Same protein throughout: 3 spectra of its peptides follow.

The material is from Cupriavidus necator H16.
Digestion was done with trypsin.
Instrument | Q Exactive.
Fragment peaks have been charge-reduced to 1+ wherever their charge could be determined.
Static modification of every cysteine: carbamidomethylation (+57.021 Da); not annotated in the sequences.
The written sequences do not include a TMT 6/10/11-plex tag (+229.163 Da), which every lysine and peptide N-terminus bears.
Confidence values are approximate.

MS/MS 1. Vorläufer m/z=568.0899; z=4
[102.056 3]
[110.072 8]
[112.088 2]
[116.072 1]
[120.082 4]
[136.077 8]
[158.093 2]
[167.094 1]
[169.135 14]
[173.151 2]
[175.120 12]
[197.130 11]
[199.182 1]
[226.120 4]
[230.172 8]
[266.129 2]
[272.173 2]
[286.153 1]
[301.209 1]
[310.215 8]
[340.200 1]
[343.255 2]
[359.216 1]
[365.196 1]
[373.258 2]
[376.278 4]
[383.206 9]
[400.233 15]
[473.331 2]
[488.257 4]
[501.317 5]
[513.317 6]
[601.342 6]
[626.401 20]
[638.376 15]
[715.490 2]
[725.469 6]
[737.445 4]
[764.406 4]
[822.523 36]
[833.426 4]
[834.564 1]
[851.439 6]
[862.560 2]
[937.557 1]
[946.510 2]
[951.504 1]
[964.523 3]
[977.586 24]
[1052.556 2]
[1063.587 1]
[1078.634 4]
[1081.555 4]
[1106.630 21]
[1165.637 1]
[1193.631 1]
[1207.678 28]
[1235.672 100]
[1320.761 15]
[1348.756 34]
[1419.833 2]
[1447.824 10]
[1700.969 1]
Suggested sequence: AGKFDEEIVPVLIPQR
Match confidence: 0.99
Not ruled out: none in contention
Marked peaks:
102.056: imm. E
112.088: imm. R-NH3
120.082: imm. F
158.093: y1-NH3
169.135: int VP-CO
175.120: y1
197.130: int VP
226.120: int PQ
230.172: cleaved tag
286.153: y2-NH3
301.209: b1
310.215: int IVP
383.206: y3-NH3
400.233: y3
513.317: y4
626.401: y5
638.376: y11-NH3^2
715.490: b3
725.469: y6
822.523: y7
834.564: a4
862.560: b4
977.586: b5
1078.634: a6
1106.630: b6
1207.678: a7
1235.672: b7
1320.761: a8
1348.756: b8
1419.833: a9
1447.824: b9

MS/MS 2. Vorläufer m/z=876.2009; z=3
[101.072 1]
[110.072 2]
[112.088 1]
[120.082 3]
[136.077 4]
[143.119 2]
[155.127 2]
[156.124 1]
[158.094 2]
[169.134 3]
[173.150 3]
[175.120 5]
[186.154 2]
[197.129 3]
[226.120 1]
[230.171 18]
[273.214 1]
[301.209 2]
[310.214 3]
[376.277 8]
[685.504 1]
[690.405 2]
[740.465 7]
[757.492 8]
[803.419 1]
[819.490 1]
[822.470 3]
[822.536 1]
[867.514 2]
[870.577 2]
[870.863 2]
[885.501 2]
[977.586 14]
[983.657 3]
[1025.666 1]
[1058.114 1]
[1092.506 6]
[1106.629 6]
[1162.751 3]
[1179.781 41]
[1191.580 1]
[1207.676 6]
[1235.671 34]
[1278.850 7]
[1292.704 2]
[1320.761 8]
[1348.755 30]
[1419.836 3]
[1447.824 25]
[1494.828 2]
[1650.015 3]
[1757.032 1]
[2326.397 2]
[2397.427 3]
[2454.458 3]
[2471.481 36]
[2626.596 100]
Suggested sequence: AGKFDEEIVPVLIPQRK
Match confidence: 0.99
Not ruled out: none in contention
Marked peaks:
101.072: imm. Q
112.088: imm. R-NH3
120.082: imm. F
169.134: int VP-CO
197.129: int VP
226.120: int PQ
230.171: cleaved tag
273.214: a1
301.209: b1
310.214: int IVP
376.277: y1
740.465: y4-NH3
757.492: y4
822.470: b11^2
870.577: y5
977.586: b5
983.657: y6
1106.629: b6
1162.751: y8-NH3
1179.781: y8
1207.676: a7
1235.671: b7
1278.850: y9
1320.761: a8
1348.755: b8
1419.836: a9
1447.824: b9
1650.015: y12
1757.032: b12
2326.397: y16
2626.596: precursor

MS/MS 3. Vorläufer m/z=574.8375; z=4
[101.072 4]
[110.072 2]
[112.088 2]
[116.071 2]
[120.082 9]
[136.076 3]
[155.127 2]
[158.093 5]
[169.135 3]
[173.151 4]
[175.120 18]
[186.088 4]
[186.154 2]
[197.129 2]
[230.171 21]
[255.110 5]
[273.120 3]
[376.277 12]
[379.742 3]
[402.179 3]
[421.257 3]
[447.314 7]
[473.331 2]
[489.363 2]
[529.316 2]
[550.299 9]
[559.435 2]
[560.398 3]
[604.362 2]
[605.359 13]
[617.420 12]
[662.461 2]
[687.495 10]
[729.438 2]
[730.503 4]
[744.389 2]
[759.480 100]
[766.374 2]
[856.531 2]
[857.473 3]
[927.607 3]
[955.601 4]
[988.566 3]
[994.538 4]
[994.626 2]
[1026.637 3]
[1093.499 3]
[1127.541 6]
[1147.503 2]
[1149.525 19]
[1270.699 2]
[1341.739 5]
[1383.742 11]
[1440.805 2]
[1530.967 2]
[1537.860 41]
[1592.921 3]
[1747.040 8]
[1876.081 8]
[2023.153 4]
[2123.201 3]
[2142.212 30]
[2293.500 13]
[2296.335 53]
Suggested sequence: KGDPVAFKTDEFVR
Match confidence: 0.99
Not ruled out: none in contention
Marked peaks:
112.088: imm. R-NH3
120.082: imm. F
158.093: y1-NH3
169.135: int PV-CO
175.120: y1
197.129: int PV
230.171: cleaved tag
421.257: y3
550.299: y4
559.435: a1
759.480: b3
766.374: y6
856.531: b4
927.607: a5
955.601: b5
1026.637: b6
1270.699: y8
1341.739: y9
1440.805: y10
1530.967: b8
1537.860: y11
1747.040: b10
1876.081: b11
2023.153: b12
2296.335: precursor

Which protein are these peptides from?
Acetyl-CoA acetyltransferase (phaA, P14611).

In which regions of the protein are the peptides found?
AGKFDEEIVPVLIPQR (192-207), AGKFDEEIVPVLIPQRK (192-208), KGDPVAFKTDEFVR (208-221).

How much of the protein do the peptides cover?
The protein has 393 residues and they cover 30 of them (8%).